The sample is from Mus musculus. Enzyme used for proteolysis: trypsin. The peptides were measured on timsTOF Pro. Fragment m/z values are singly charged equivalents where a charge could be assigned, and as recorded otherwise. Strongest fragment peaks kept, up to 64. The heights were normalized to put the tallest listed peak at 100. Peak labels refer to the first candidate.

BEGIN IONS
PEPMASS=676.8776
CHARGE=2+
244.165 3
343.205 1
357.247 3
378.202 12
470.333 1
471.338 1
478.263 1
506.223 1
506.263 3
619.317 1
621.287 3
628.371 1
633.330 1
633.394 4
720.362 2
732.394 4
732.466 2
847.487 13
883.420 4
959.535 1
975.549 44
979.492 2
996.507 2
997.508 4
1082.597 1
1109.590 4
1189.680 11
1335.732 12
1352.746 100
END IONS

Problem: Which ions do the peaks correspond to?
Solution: 1352.746 (precursor); 975.549 (y_8); 847.487 (y_7); 378.202 (b_2); 1189.680 (y_9); 1109.590 (b_8); 883.420 (b_6); 633.394 (y_5); 244.165 (y_2); 357.247 (y_3); 621.287 (b_4); 506.263 (b_3); 732.466 (y_6); 720.362 (b_5); 996.507 (b_7); 478.263 (a_3); 506.223 (QDVY internal); 470.333 (y_4)

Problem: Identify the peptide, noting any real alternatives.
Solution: YK(hib)QDVYLLPK, very likely, 90%

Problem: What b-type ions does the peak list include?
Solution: b2, b3, b4, b5, b6, b7 and b8.